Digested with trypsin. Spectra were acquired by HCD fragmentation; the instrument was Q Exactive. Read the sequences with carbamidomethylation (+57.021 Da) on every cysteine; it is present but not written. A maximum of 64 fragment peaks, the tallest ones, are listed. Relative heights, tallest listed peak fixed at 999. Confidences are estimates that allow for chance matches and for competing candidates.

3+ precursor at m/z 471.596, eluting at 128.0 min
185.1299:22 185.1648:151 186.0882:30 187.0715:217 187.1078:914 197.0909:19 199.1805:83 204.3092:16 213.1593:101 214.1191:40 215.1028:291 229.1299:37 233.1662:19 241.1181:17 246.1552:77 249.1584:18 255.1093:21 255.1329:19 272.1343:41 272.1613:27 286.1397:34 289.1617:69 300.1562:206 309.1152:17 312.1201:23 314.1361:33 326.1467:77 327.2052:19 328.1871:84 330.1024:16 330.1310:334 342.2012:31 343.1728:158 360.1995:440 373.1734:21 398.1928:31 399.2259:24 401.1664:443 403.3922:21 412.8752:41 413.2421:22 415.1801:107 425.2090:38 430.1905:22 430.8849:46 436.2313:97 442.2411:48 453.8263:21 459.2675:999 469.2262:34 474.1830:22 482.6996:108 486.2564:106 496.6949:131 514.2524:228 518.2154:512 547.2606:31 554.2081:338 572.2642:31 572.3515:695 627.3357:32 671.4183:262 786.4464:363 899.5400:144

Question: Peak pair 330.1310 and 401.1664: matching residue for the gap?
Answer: Gap of 71.0354 observed, consistent with residue mass 71.0371 for alanine (A).

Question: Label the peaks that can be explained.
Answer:
246.1552 → y(2) +AR
360.1995 → y(3) +N
459.2675 → y(4) +V
572.3515 → y(5) +L
671.4183 → y(6) +V
786.4464 → y(7) +D
215.1028 → b(2) +DV
330.1310 → b(3) +D
401.1664 → b(4) +A
514.2524 → b(5) +L
627.3357 → b(6) +I
229.1299 → y(2)-NH3
343.1728 → y(3)-NH3
442.2411 → y(4)-NH3
197.0909 → b(2)-H2O
312.1201 → b(3)-H2O
187.1078 → a(2)
373.1734 → a(4)
486.2564 → a(5)
185.1299 → internal-AL
185.1648 → internal-VL-CO
186.0882 → internal-NA
187.0715 → internal-DA
213.1593 → internal-VL
214.1191 → internal-VN
286.1397 → internal-VDA
300.1562 → internal-DAL
327.2052 → internal-LVN
328.1871 → internal-IDV
342.2012 → internal-LID
399.2259 → internal-VDAL
413.2421 → internal-DALI

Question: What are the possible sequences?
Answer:
  DVDALIDVLVNAR [almost certain]

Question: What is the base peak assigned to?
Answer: That peak, m/z 459.2675, is y(4): the last 4 residues (VNAR), charge 1+.